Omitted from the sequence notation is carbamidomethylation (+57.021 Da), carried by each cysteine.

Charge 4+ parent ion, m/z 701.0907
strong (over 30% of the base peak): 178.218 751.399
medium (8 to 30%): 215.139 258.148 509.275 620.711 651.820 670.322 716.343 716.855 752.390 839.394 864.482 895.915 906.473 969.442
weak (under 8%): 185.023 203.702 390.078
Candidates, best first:
  GVK(+114.04)NRPEEFMEMNNFIELFSQK 0.90
Calculated monoisotopic mass: 2800.3313 Da
Mass error: +0.9 ppm
Explained intensity: 42%
Protein: Sorting nexin-7 (SNX7, Q9UNH6)
Residues the ladder does not order: G1-M10, M12-N14, E17-L18, F19-K22
Peak identities: y4 509.275, y6 751.399, y7 864.482, b10++ 651.820, b11++ 716.343, b14++ 895.915, b15++ 969.442, y2-NH3 258.148

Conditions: The sample is from Homo sapiens. Proteins were subjected to digestion with trypsin. Spectra from Orbitrap Fusion Lumos, fragmentation method HCD.